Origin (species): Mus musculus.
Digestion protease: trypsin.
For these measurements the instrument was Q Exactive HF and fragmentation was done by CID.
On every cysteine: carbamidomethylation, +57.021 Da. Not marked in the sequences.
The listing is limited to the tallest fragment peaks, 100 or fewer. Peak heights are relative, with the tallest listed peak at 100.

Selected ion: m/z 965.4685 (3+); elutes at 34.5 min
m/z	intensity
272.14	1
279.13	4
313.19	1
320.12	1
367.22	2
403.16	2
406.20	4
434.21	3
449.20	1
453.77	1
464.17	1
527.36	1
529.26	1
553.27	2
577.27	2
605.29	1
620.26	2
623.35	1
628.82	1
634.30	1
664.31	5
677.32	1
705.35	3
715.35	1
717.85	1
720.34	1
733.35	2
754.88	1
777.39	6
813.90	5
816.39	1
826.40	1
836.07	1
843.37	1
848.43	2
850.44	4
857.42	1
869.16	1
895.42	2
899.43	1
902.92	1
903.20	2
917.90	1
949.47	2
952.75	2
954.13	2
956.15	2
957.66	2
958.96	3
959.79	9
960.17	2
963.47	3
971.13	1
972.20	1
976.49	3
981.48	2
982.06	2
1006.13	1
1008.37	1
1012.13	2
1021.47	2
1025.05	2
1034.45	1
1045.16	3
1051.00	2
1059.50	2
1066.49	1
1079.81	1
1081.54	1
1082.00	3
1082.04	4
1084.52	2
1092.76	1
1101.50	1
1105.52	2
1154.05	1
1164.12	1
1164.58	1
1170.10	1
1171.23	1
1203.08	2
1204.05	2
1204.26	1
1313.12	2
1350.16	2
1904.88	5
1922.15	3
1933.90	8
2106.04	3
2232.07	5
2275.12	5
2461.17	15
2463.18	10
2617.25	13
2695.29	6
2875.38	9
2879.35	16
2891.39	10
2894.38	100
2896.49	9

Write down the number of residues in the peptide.
It has 26 residues.

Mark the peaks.
y4 at 577.27; y5 +S at 664.31; y6 +I at 777.39; y7 +A at 848.43; y8 +Q at 976.49; y9 +E at 1105.52; y9^2 at 553.27; y12^2 +GNY at 720.34; y16 at 1904.88; y19^2 +GSL at 1081.54; y20 +L at 2275.12; y22 +GE at 2461.17; y24 +AY at 2695.29; b4 at 434.21; b6 +GE at 620.26; b7 +L at 733.35; b16^2 at 813.90; b17^2 +Y at 895.42; b20^2 +EQA at 1059.50; b7-H2O at 715.35; b20-NH3^2 at 1051.00; precursor-NH3^3 at 959.79; precursor at 2894.38; int QAI at 313.19; int GNYE at 464.17

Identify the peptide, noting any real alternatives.
- AQAYGELGSLHSQLGNYEQAISCLER: confident

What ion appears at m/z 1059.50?
The ion observed at m/z 1059.50 is b20^2. It represents the first 20 residues (AQAYGELGSLHSQLGNYEQA), charge 2+.

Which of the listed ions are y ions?
y4, y5, y6, y7, y8, y9, y12, y16, y19, y20, y22 and y24.

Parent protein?
Tetratricopeptide repeat protein 28 (Ttc28, Q80XJ3), residues 951 to 976.

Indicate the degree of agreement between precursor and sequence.
The expected m/z is 965.4628, making the error +5.9 ppm.